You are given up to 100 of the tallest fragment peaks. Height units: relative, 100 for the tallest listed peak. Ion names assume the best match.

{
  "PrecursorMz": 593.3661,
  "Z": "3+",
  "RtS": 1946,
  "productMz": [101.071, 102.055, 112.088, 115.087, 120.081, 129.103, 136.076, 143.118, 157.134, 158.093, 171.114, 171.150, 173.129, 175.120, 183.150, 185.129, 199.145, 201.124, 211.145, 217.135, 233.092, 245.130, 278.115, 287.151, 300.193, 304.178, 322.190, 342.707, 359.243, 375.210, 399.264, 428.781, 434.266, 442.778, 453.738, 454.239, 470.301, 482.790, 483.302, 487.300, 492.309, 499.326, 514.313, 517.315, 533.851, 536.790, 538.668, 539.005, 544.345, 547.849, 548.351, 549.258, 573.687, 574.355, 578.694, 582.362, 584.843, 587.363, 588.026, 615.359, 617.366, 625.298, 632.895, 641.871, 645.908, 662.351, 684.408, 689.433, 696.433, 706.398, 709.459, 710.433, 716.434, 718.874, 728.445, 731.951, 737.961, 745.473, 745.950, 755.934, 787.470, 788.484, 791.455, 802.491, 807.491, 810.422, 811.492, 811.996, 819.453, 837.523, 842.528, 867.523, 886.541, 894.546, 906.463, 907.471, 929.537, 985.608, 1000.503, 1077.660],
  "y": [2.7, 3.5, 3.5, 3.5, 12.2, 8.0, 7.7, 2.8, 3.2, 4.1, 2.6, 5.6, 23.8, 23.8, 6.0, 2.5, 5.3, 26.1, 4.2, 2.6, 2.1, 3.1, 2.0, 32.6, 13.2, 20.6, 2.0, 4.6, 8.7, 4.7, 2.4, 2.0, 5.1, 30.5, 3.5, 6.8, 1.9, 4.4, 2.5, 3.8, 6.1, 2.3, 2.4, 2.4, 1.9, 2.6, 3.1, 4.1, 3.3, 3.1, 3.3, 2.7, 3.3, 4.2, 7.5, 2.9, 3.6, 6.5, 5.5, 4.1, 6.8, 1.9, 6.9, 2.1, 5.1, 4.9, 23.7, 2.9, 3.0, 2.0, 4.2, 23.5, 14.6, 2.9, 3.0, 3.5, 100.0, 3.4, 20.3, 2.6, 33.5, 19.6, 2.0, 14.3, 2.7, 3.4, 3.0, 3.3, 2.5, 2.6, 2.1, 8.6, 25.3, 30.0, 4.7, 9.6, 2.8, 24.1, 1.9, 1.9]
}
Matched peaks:
175.12,y1
359.24,y3
587.36,y5
684.41,y6
342.71,y6++
894.55,y8
582.36,y10++
632.90,y11++
689.43,y12++
737.96,y13++
492.31,y13+++
544.35,y14+++
304.18,b2
514.31,b4
615.36,b5
728.45,b6
442.78,b7++
547.85,b9++
645.91,b11++
710.43,b12++
745.95,b13++
802.49,b14++
158.09,y1-NH3
517.32,y9-NH3++
807.49,y14-NH3++
287.15,b2-NH3
867.52,b7-NH3
434.27,b7-NH3++
482.79,b8-NH3++
1077.66,b9-NH3
157.13,internal AI-CO
183.15,internal PI-CO
185.13,internal AI
211.15,internal PI
102.06,imm(E)
112.09,imm(R-NH3)
120.08,imm(F)
548.35,b9++ M+1
Rank 1: FRPITLRPLPVEAIR [99%]
Modifications: none | Monoisotopic mass: 1777.0727 Da | Precursor error: +2.1 ppm | Matched intensity: 54% | Bond coverage: 13 of 14 | From protein: 2-oxoglutarate ferredoxin oxidoreductase subunit alpha (SAMN02745219_02100, A0A1M6HUB1) | Cleavage: one end was not made by the enzyme | Order not shown by the fragments: P8-L9

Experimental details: Sample organism: Desulfofundulus sp. TPOSR. Digestion protease: trypsin. For these measurements the instrument was Orbitrap Exploris 480 and fragmentation was done by HCD.